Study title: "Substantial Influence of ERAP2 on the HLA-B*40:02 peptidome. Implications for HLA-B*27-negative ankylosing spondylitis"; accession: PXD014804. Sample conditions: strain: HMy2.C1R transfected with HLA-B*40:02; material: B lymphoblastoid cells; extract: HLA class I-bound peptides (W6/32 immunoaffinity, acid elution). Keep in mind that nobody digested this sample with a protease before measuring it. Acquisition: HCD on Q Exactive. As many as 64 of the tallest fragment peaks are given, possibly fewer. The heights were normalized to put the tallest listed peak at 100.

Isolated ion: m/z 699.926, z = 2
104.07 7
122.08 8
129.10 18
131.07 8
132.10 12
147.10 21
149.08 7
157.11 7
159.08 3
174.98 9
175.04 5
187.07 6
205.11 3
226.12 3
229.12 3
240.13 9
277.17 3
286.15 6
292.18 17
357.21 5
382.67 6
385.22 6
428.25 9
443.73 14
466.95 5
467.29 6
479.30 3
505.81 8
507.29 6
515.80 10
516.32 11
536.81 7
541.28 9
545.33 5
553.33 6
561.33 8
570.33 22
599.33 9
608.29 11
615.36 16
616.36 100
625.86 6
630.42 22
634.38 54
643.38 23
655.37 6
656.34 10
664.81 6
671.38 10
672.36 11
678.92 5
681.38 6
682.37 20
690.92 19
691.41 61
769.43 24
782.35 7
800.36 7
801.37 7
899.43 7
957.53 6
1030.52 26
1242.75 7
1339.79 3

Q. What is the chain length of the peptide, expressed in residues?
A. Its length is 11 residues.

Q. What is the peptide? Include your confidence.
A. REIVRDIKEKL (prob. 98%)

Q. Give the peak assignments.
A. [(132.10, "y(1)"), (630.42, "y(5)"), (1242.75, "y(10)"), (286.15, "b(2)"), (769.43, "b(6)"), (385.22, "b(6)²⁺"), (505.81, "b(8)²⁺"), (570.33, "b(9)²⁺"), (634.38, "b(10)²⁺"), (561.33, "b(9)-H2O²⁺"), (625.86, "b(10)-NH3²⁺"), (690.92, "parent-H2O²⁺"), (691.41, "parent-NH3²⁺"), (357.21, "internal DIK")]

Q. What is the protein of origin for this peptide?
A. Actin, cytoplasmic 2 (ACTG1, P63261), residues 206 to 216 (shared; other genes: 9).